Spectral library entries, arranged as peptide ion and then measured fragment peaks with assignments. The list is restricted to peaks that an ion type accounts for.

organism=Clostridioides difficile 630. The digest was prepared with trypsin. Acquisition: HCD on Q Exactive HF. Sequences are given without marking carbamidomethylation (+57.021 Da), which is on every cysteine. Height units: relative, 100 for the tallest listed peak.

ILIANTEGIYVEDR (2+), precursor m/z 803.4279
    ion at 1379.682, 20 y12+
    ion at 1362.664, 3 y12-NH3+
    ion at 1266.595, 57 y11+
    ion at 1249.567, 12 y11-NH3+
    ion at 1195.558, 39 y10+
    ion at 1178.532, 12 y10-NH3+
    ion at 1081.519, 26 y9+
    ion at 980.470, 23 y8+
    ion at 851.424, 48 y7+
    ion at 794.398, 3 y6+
    ion at 681.319, 31 y5+
    ion at 518.261, 9 y4+
    ion at 419.189, 12 y3+
    ion at 340.260, 16 b3+
    ion at 299.173, 4 internal-IAN
    ion at 298.213, 10 internal-LIA
    ion at 290.147, 18 y2+
    ion at 227.176, 100 b2+
    ion at 199.181, 71 a2+
    ion at 186.089, 4 internal-AN
    ion at 185.130, 5 internal-IA
    ion at 175.119, 36 y1+
    ion at 157.134, 6 internal-IA-CO
    ion at 136.076, 14 imm(Y)
Probability: 0.99

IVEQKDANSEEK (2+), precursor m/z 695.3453
    ion at 1177.548, 65 y10+
    ion at 1160.513, 11 y10-NH3+
    ion at 1159.545, 11 y10-H2O+
    ion at 1048.500, 12 y9+
    ion at 920.436, 50 y8+
    ion at 792.343, 58 y7+
    ion at 677.315, 14 y6+
    ion at 638.809, 37 y11++
    ion at 606.270, 13 y5+
    ion at 580.757, 14 y10-NH3++
    ion at 580.266, 50 y10-H2O++
    ion at 516.239, 13 y9-NH3++
    ion at 492.232, 10 y4+
    ion at 342.208, 10 b3+
    ion at 276.157, 14 y2+
    ion at 258.145, 36 y2-H2O+
    ion at 213.160, 60 b2+
    ion at 185.165, 100 a2+
    ion at 147.113, 13 y1+
    ion at 130.087, 10 y1-NH3+
    ion at 129.103, 50 y1-H2O+
    ion at 102.056, 8 imm(E)
Probability: 0.99

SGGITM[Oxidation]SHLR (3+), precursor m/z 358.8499
    ion at 760.377, 51 y6+
    ion at 696.379, 100 y6-CH4SO+
    ion at 659.330, 30 y5+
    ion at 595.332, 54 y5-CH4SO+
    ion at 512.295, 90 y4+
    ion at 425.263, 26 y3+
    ion at 380.692, 56 y6++
    ion at 371.688, 14 y6-H2O++
    ion at 348.693, 36 y6-CH4SO++
    ion at 330.168, 16 y5++
    ion at 298.170, 9 y5-CH4SO++
    ion at 288.203, 25 y2+
    ion at 247.645, 8 y4-H2O++
    ion at 228.134, 12 internal-GGI
    ion at 202.082, 11 b3+
    ion at 175.119, 46 y1+
    ion at 145.061, 50 b2+
    ion at 117.066, 61 a2+
    ion at 110.071, 9 imm(H)
Probability: 0.99